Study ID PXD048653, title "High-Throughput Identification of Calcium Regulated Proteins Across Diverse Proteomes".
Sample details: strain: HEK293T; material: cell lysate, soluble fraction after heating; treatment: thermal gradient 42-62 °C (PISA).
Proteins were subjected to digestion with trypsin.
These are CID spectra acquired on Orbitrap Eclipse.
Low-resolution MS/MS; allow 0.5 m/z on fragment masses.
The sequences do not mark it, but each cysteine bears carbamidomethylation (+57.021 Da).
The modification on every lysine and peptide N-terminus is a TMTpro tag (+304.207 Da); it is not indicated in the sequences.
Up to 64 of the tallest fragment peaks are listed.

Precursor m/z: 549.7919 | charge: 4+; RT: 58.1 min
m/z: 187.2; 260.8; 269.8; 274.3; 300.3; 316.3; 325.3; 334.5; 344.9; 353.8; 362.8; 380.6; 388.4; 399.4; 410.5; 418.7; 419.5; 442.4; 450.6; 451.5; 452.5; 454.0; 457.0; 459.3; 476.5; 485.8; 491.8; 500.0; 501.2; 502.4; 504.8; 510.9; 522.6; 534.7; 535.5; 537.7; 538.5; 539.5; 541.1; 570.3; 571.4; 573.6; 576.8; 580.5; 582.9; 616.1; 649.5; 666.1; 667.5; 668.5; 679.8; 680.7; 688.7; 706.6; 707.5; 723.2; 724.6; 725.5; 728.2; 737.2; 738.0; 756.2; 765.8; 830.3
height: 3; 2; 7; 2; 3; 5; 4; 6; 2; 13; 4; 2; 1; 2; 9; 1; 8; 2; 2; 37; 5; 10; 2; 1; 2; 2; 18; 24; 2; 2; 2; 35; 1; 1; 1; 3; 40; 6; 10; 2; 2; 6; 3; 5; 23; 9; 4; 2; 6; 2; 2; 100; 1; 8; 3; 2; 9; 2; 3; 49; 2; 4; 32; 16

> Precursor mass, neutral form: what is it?
2195.138 Da, obtained as 4 × (m/z − 1.00728).

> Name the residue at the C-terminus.
K (lysine).

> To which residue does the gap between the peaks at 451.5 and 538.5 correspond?
Here the gap is 87.0, a match for serine (S) with its residue mass of 87.0.

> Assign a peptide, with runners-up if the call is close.
HILEDSCAELGESK
Posterior probability: 99%

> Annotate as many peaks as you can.
362.8 y4^2+ | 419.5 y5^2+ | 442.4 b1 | 451.5 y1 | 452.5 y1 13C | 538.5 y2 | 539.5 y2 13C | 580.5 b7^2+ | 616.1 b8^2+ | 649.5 y3-18 | 667.5 y3 | 680.7 b9^2+ | 706.6 y4-18 | 724.6 y4 | 725.5 y4 13C | 737.2 b10^2+ | 765.8 b11^2+ | 830.3 b12^2+